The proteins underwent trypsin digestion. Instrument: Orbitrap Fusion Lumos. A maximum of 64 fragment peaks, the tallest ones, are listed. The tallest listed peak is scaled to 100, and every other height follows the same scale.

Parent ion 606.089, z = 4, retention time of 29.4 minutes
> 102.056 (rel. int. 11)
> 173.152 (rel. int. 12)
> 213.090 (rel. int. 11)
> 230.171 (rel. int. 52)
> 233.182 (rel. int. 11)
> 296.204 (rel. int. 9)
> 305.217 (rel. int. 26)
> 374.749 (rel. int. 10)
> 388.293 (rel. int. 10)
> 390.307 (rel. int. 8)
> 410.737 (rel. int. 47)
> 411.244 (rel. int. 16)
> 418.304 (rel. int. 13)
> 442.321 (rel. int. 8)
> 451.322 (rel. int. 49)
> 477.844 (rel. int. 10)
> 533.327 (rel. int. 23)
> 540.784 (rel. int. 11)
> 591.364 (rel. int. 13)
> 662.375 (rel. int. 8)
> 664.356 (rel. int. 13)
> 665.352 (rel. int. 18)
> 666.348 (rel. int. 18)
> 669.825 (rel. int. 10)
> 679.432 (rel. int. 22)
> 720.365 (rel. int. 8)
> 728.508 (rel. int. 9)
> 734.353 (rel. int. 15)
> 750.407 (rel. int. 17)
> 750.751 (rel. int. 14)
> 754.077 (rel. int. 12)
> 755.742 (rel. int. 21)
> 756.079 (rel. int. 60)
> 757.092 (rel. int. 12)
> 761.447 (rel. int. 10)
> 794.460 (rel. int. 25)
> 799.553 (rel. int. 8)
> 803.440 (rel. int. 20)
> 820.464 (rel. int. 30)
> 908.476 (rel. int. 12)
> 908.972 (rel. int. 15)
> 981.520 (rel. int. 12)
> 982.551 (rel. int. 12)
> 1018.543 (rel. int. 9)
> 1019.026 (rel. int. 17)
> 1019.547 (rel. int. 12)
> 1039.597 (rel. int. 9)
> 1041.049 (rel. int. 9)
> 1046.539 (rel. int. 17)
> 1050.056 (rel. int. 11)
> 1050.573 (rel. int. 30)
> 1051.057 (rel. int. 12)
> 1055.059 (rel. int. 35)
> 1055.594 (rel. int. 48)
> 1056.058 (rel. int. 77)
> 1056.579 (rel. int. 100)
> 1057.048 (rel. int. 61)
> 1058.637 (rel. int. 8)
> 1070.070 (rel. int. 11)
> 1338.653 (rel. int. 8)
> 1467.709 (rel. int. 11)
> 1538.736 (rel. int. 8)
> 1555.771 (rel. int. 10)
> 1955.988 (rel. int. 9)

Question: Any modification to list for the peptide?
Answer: Yes, it is modified: a TMTpro tag on the N-terminus, a TMTpro tag on K11 and a TMTpro tag on K12.

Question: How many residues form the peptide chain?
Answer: 12 amino acid residues.

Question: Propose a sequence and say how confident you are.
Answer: [TMTpro]-FRPDMEEEEAK[TMTpro]K[TMTpro] - 99%

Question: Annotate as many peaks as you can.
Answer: {"102.056": "imm E", "305.217": "cleaved tag", "410.737": "b_4(2+)", "442.321": "y_2(2+)", "451.322": "y_1", "477.844": "y_3(2+)", "540.784": "b_6(2+)", "591.364": "b_2-17", "669.825": "b_8(2+)", "734.353": "b_9(2+)", "803.440": "b_4-17", "820.464": "b_4", "1338.653": "b_8", "1467.709": "b_9", "1538.736": "b_10"}

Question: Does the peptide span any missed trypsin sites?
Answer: The number of missed sites is 1: after K11.

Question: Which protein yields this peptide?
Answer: Proteasome subunit beta type-7 (Psmb7, P70195), residues 185 to 196.